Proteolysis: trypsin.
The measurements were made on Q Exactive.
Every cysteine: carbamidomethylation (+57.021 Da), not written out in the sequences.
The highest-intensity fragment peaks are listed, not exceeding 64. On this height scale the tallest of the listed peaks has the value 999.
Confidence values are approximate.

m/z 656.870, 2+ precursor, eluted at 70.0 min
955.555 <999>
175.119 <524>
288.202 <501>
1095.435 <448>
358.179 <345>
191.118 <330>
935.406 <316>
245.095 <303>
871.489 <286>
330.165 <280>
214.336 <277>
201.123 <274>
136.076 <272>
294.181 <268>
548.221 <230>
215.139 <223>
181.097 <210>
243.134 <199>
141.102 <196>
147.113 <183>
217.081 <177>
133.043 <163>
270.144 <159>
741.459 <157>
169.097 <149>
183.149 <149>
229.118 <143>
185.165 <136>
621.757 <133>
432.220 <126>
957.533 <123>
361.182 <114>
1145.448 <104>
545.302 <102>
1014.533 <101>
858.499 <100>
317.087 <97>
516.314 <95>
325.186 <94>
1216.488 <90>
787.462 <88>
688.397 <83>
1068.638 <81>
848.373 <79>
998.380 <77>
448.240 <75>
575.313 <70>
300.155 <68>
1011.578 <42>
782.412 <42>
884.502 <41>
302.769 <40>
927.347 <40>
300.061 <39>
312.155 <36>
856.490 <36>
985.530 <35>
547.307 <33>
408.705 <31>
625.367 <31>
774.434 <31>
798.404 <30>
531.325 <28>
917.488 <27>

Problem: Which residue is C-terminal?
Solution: Arginine, written R.

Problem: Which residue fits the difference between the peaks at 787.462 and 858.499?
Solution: The residue mass of alanine (A) is 71.037, which matches the gap of 71.037.

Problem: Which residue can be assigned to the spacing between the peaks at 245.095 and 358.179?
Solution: The residue mass of leucine or isoleucine (L/I) is 113.084, which matches the gap of 113.084.

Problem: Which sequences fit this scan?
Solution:
1) M[Oxidation]PLPAVITADLR | very strong

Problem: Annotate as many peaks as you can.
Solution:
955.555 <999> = y9
175.119 <524> = y1
288.202 <501> = y2
1095.435 <448> = unknown
358.179 <345> = b3
191.118 <330> = unknown
935.406 <316> = unknown
245.095 <303> = b2
871.489 <286> = unknown
330.165 <280> = unknown
214.336 <277> = unknown
201.123 <274> = unknown
136.076 <272> = unknown
294.181 <268> = b3-CH4SO
548.221 <230> = unknown
215.139 <223> = unknown
181.097 <210> = b2-CH4SO
243.134 <199> = unknown
141.102 <196> = unknown
147.113 <183> = unknown
217.081 <177> = unknown
133.043 <163> = unknown
270.144 <159> = unknown
741.459 <157> = unknown
169.097 <149> = unknown
183.149 <149> = unknown
229.118 <143> = unknown
185.165 <136> = unknown
621.757 <133> = unknown
432.220 <126> = unknown
957.533 <123> = unknown
361.182 <114> = unknown
1145.448 <104> = unknown
545.302 <102> = unknown
1014.533 <101> = unknown
858.499 <100> = y8
317.087 <97> = unknown
516.314 <95> = unknown
325.186 <94> = unknown
1216.488 <90> = unknown
787.462 <88> = y7
688.397 <83> = y6
1068.638 <81> = y10
848.373 <79> = unknown
998.380 <77> = unknown
448.240 <75> = unknown
575.313 <70> = y5
300.155 <68> = int. ADL
1011.578 <42> = unknown
782.412 <42> = unknown
884.502 <41> = unknown
302.769 <40> = unknown
927.347 <40> = unknown
300.061 <39> = unknown
312.155 <36> = unknown
856.490 <36> = unknown
985.530 <35> = unknown
547.307 <33> = unknown
408.705 <31> = unknown
625.367 <31> = unknown
774.434 <31> = unknown
798.404 <30> = unknown
531.325 <28> = unknown
917.488 <27> = unknown

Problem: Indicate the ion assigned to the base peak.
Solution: mz=955.555; ion=y9; description=the last 9 residues (PAVITADLR), charge 1+

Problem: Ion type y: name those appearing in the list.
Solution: y1, y2, y5, y6, y7, y8, y9 and y10.

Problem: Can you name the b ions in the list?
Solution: b2 and b3.